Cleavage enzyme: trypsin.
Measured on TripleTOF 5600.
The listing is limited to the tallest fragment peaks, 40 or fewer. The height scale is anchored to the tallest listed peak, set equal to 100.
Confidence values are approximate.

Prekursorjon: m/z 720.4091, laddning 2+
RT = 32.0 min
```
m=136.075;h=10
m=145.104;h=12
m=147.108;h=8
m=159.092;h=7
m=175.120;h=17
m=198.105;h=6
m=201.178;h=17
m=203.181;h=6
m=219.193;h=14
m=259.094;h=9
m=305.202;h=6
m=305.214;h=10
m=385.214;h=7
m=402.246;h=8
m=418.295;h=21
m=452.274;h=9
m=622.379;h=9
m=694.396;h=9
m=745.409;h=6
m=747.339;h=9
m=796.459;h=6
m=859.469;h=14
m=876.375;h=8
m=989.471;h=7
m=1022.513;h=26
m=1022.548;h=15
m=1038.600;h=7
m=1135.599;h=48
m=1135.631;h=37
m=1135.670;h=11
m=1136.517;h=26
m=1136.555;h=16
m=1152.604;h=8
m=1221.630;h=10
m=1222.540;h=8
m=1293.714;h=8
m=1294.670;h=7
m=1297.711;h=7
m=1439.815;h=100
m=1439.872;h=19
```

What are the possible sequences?
  (+304.21)-LYNTLENIR (99%)

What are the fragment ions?
136.075 (Y immonium) | 175.120 (y1) | 305.214 (intact tag) | 385.214 (y3-NH3) | 402.246 (y3) | 418.295 (b1) | 745.409 (y6) | 796.459 (b4) | 859.469 (y7) | 1022.513 (y8) | 1135.599 (b7-NH3) | 1152.604 (b7) | 1439.815 (precursor)